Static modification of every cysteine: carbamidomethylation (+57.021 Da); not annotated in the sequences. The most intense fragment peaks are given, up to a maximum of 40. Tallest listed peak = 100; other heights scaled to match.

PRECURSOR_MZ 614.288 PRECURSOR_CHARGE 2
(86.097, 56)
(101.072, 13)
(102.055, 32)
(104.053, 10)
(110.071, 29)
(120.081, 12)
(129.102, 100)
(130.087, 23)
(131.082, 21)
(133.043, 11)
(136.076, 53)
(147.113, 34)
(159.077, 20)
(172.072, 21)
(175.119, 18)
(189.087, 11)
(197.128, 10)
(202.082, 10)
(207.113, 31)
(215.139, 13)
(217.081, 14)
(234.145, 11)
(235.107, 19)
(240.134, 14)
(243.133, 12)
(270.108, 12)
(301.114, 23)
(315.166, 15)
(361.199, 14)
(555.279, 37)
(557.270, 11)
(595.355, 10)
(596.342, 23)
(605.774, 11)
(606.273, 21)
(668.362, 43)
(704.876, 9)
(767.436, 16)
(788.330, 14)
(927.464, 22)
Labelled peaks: 175.119 -> y1; 361.199 -> y2; 555.279 -> y4; 668.362 -> y5; 767.436 -> y6; 927.464 -> y7; 557.270 -> y9^2; 172.072 -> b2; 301.114 -> b3; 605.774 -> precursor-17^2; 86.097 -> immonium L/I; 102.055 -> immonium E; 110.071 -> immonium H; 133.043 -> immonium C(cam)
Rank 1: NGECVLGHWR
Match confidence: confident
Elemental formula: C52H78N18O15S | Calculated mass: 1226.5615 Da | Bonds covered: 8 of 9 | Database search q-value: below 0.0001 | From protein: EGF-like domain-containing protein (NEMVEDRAFT_v1g60176, A7RXU8) | Taxon: Nematostella vectensis | Stretches of unproven order: G7-H8

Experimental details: Species sampled: Nematostella vectensis. The proteins underwent trypsin digestion. For these measurements the instrument was Q Exactive and fragmentation was done by HCD.